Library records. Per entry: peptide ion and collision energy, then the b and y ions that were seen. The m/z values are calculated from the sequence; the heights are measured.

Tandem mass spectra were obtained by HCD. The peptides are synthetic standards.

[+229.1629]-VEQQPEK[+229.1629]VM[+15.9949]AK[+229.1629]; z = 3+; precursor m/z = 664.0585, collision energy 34
329.239 33 b1
376.276 33 y1
525.841 33 y5^2
638.889 67 y7^2
649.379 100 b7^2
698.914 67 b8^2
714.398 67 b4

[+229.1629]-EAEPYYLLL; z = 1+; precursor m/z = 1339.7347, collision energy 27
245.186 1 y2
359.213 13 b1
430.250 14 b2
559.292 100 b3
656.345 7 b4
781.449 7 y6
819.409 23 b5
910.492 1 y7
982.472 30 b6
1095.556 26 b7
1208.640 10 b8

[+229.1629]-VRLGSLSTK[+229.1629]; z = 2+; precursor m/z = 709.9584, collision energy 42
329.239 34 b1
376.276 100 y1
477.323 26 y2
485.340 45 b2
545.843 11 y8^2
564.355 26 y3
677.440 11 y4
764.472 11 y5
821.493 36 y6
855.561 11 b6
934.577 19 y7
1043.641 11 b8

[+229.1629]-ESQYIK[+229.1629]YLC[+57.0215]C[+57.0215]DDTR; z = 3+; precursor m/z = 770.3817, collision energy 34
175.119 10 y1
276.167 100 y2
359.213 9 b1
391.194 11 y3
446.245 4 b2
574.303 6 b3
604.358 14 b6^2
666.251 2 y5
685.890 13 b7^2
737.367 8 b4
742.432 12 b8^2
822.447 7 b9^2
826.282 4 y6
850.451 6 b5
939.366 2 y7
959.976 9 b11^2
975.966 5 y13^2
1017.489 46 b12^2
1068.013 3 b13^2
1102.429 4 y8

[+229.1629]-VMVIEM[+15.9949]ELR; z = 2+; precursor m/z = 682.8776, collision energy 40
175.119 64 y1
288.203 100 y2
329.239 66 b1
417.246 11 y3
460.279 52 b2
559.348 70 b3
564.281 3 y4
672.432 47 b4
801.474 41 b5
806.408 1 y6
1036.517 2 y8
1077.552 2 b7

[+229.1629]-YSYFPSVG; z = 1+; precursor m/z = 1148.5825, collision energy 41
175.108 1 y2
262.140 1 y3
359.193 3 y4
393.234 65 b1
480.266 100 b2
643.329 24 b3
790.397 5 b4

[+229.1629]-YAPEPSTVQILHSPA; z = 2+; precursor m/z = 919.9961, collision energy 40
187.108 13 y2
274.140 5 y3
393.234 37 b1
411.199 4 y4
464.271 57 b2
561.323 3 b3
690.366 100 b4
787.419 2 b5
874.451 12 b6
975.498 22 b7
1074.567 17 b8
1202.625 23 b9
1315.710 6 b10
1428.794 2 b11

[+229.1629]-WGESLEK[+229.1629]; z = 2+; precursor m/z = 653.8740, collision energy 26
376.276 79 y1
416.250 81 b1
473.271 17 b2
505.318 31 y2
602.314 70 b3
618.402 16 y3
689.346 13 b4
705.434 81 y4
802.430 19 b5
834.477 15 y5
891.498 100 y6
931.472 60 b6

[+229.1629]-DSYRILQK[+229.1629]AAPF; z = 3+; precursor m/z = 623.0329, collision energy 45
166.086 4 y1
263.139 100 y2
334.176 5 y3
345.197 29 b1
376.200 19 b4^2
432.229 24 b2
432.742 2 b5^2
489.285 2 b6^2
502.311 1 y7^2
553.314 6 b7^2
595.292 12 b3
718.435 2 y10^2
731.943 3 b8^2
751.394 2 b4
761.951 4 y11^2
762.471 6 y5
767.461 3 b9^2
864.478 1 b5
890.530 2 y6
977.562 2 b6
1003.614 1 y7
1105.620 6 b7

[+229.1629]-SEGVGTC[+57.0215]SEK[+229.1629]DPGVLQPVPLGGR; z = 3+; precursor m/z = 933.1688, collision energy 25
175.119 3 y1
289.162 2 y3
317.202 4 b1
446.245 5 b2
499.299 11 y5
503.266 2 b3
595.356 2 y12^2
602.335 4 b4
659.356 1 b5
695.420 10 y7
747.387 5 b10^2
760.404 1 b6
804.901 100 b11^2
823.478 4 y8
831.499 5 y14^2
881.938 2 b13^2
931.472 5 b14^2
936.562 5 y9
988.014 3 b15^2
1052.043 7 b16^2
1098.586 1 y19^2
1136.509 3 b9
1176.631 2 y21^2
1189.705 43 y12
1304.732 1 y13
1312.194 1 b22^2
1608.794 1 b11